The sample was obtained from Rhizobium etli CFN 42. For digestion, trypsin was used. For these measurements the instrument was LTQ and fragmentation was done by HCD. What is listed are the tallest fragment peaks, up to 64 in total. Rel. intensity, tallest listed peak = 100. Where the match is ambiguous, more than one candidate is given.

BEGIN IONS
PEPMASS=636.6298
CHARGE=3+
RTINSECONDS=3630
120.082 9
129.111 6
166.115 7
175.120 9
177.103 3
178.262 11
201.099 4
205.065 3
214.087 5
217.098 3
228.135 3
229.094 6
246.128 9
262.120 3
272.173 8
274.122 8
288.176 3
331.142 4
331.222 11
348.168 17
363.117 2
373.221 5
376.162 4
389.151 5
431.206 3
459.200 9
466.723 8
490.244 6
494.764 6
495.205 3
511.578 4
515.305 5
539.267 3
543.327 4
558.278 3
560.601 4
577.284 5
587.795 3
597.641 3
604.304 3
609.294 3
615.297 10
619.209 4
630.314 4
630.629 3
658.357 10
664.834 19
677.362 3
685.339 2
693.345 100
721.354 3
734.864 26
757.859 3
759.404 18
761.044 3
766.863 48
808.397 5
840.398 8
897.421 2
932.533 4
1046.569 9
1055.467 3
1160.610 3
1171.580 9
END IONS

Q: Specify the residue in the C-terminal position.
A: Arginine, symbol R.

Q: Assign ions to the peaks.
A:
y1 +R 175.12
y2 +R 331.22
y2++ 166.12
y8++ 494.76
y10++ +GE 587.80
y12++ +GP 664.83
y13++ +G 693.35
y14++ +M[Oxidation] 766.86
y15++ +F 840.40
y17++ +GG 897.42
b4 229.09
b5 +F 376.16
y14-CH4SO++ 734.86
y14-H2O++ 757.86
y15-CH4SO++ 808.40
b6-CH4SO 459.20
a4 201.10
a5 348.17
precursor-CH4SO+++ 615.30
precursor-H2O+++ 630.63
internal-M[Oxidation]G 205.07
internal-GGF 262.12
imm(F) 120.08

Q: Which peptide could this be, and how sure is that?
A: GGGGFM[Oxidation]GGPGETQIEADRR - 0.99

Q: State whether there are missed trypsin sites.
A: The count is 1, after R18.

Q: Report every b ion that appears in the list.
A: b4 and b5.

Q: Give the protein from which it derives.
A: GTPase HflX (hflX, Q2K8U5), residues 152 to 170.